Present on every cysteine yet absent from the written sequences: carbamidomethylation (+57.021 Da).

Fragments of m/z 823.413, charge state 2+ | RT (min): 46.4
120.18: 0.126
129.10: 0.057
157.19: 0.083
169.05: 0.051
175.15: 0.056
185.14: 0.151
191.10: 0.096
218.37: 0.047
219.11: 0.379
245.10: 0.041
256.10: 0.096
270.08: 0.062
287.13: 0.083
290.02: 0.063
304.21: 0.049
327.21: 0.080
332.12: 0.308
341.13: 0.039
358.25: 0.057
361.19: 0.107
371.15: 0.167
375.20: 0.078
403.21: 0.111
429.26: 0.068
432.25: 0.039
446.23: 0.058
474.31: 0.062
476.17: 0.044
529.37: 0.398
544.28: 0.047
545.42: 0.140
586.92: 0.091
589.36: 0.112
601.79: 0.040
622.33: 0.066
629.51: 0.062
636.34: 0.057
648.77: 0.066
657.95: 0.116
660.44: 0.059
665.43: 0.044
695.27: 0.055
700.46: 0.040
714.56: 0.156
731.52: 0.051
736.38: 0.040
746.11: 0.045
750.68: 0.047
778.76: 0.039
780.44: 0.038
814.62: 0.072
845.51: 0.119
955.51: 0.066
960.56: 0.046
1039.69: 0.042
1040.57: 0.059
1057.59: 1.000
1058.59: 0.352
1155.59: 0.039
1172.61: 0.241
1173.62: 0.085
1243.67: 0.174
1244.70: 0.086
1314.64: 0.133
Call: FALAADPDNADLKER (almost certain)
Modified residues: none; Chemical formula: C71H112N20O25; Explained intensity: 71%; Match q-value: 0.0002; Taxon: Methylorubrum extorquens; Order not fixed by the main ion series: F1-A2, K13-E14
Fragment ions: {"157.19": "y1-H2O", "175.15": "y1", "191.10": "a2", "219.11": "b2", "287.13": "y2-NH3", "332.12": "b3", "375.20": "a4", "403.21": "b4", "432.25": "y3", "446.23": "a5", "474.31": "b5", "529.37": "y9^2", "545.42": "y4", "586.92": "y10^2", "589.36": "b6", "622.33": "y11^2", "657.95": "y12^2", "660.44": "y5", "714.56": "y13^2", "731.52": "y6", "814.62": "prec-H2O^2", "845.51": "y7", "960.56": "y8", "1039.69": "y9-H2O", "1040.57": "y9-NH3", "1057.59": "y9", "1058.59": "y9 isotope", "1155.59": "y10-NH3", "1172.61": "y10", "1173.62": "y10 isotope", "1243.67": "y11", "1244.70": "y11 isotope", "1314.64": "y12"}

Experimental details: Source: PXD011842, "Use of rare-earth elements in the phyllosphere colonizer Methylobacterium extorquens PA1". Taxon: Methylorubrum extorquens PA1. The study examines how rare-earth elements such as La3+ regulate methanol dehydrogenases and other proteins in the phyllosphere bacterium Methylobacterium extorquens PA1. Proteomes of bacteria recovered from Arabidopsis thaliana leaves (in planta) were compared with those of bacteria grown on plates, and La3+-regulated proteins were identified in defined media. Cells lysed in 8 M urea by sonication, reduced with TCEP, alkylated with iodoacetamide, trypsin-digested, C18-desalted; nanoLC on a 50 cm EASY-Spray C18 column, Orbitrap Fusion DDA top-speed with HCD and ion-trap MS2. Sample conditions: strain: PA1; material: bacterial cells. The peptides result from digestion with trypsin. Setup: Orbitrap Fusion, HCD. The fragment scans are low resolution (about ±0.5 m/z).